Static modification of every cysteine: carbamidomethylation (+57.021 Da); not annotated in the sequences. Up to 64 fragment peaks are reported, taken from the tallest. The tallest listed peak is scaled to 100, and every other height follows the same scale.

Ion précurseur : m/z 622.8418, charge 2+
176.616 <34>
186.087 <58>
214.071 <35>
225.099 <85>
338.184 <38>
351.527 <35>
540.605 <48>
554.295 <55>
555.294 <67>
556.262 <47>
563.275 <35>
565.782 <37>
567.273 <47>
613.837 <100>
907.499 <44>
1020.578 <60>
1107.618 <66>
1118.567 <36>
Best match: HSLFQETVKR
Assignment confidence: fairly high
Modifications: none
Calculated monoisotopic mass: 1243.6673 Da
Precursor error: +1.4 ppm
Share of listed intensity explained: 42%
Cleavages seen: 3 of 9
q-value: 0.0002
Neutral mass: 1243.669 Da
Order taken from the database: F4-R10
Peak assignments: 225.099 b2; 338.184 b3; 613.837 p-H2O++; 907.499 y7; 1020.578 y8; 1107.618 y9

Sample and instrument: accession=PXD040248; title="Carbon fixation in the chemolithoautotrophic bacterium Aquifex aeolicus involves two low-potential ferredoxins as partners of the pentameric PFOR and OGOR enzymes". Species sampled: Aquifex aeolicus. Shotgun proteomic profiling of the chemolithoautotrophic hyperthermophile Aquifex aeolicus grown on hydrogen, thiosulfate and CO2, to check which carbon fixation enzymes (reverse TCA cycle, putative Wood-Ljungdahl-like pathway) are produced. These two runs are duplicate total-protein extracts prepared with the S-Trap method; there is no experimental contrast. The peptides come from proteins digested with trypsin. The instrument in this experiment was Q Exactive; ions were fragmented by HCD.